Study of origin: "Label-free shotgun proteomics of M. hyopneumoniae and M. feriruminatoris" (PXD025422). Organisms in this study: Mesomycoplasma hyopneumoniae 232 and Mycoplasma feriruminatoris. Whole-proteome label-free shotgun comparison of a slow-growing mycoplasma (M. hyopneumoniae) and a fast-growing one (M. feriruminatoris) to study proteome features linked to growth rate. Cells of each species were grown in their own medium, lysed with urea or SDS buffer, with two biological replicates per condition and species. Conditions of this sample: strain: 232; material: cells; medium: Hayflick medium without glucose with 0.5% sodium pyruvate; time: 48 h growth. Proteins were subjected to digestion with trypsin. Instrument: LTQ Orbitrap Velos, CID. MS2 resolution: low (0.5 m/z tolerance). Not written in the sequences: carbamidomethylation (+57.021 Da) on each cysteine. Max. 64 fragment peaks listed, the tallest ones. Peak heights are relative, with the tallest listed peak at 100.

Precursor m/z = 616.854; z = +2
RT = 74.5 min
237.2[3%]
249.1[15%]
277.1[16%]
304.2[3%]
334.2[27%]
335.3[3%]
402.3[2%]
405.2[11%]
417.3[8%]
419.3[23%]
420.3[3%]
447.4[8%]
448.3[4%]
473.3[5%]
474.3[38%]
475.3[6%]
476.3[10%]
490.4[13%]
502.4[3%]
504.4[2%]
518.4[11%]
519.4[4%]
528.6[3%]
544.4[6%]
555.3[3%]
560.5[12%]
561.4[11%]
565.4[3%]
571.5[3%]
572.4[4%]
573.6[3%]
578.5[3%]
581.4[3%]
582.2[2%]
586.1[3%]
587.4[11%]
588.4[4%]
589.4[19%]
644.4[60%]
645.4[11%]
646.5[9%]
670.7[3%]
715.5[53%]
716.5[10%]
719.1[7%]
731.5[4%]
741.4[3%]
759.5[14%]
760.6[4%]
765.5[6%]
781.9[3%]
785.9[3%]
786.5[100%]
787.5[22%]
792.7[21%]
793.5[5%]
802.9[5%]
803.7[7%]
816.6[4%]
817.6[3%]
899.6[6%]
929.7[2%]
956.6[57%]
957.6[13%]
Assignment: IYGIAAGIGIER (99%)
Molecular formula: C56H93N15O16
Share of listed intensity explained: 79%
Protein match: phenylalanine--tRNA ligase (pheS, Q601U5)
Location: 189-200
Taxon: Mesomycoplasma hyopneumoniae
Identified fragments:
249.1: a2+
277.1: b2+
304.2: y2+
334.2: b3+
417.3: y3+
419.3: a4+
447.4: b4+
474.3: y4+
475.3: y4+ 13C
490.4: a5+
518.4: b5+
519.4: b5+ 13C
560.5: y11++
571.5: b6-H2O+
587.4: y5+
588.4: y5+ 13C
589.4: b6+
644.4: y6+
645.4: y6+ 13C
646.5: b7+
715.5: y7+
716.5: y7+ 13C
731.5: a8+
759.5: b8+
760.6: b8+ 13C
786.5: y8+
787.5: y8+ 13C
816.6: b9+
899.6: y9+
929.7: b10+
956.6: y10+
957.6: y10+ 13C